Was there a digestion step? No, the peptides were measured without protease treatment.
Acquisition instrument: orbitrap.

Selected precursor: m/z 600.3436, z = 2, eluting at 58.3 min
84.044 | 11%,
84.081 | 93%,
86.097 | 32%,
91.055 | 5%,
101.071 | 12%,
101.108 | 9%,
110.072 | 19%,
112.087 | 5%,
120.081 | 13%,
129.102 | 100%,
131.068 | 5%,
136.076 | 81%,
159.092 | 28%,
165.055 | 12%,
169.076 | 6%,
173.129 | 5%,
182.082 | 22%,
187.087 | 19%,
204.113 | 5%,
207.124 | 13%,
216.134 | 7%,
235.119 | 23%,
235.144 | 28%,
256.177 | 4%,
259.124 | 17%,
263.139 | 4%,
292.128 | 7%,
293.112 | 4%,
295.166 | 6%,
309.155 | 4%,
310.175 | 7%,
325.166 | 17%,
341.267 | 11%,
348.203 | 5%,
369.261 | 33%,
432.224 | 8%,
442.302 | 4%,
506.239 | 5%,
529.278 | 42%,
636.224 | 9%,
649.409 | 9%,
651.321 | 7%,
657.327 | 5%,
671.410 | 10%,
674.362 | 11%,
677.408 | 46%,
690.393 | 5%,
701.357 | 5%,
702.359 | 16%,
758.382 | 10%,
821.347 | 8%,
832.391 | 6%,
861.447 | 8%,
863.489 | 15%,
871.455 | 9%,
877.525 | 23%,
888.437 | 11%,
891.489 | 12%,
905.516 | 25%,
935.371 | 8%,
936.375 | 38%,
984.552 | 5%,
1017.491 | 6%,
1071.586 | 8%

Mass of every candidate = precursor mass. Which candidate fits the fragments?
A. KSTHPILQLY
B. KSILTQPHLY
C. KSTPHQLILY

B (KSILTQPHLY).

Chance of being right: 99%
Fragment annotation: 84.044 is imm(Q-NH3) | 84.081 is imm(K-NH3) | 86.097 is imm(L/I) | 101.071 is imm(Q) | 101.108 is a1 | 110.072 is imm(H) | 136.076 is imm(Y) | 182.082 is y1 | 216.134 is b2 | 295.166 is y2 | 348.203 is internal-PHL | 432.224 is y3 | 442.302 is b4 | 529.278 is y4 | 657.327 is y5 | 671.410 is b6 | 758.382 is y6 | 877.525 is a8 | 905.516 is b8 | 984.552 is y8 | 1071.586 is y9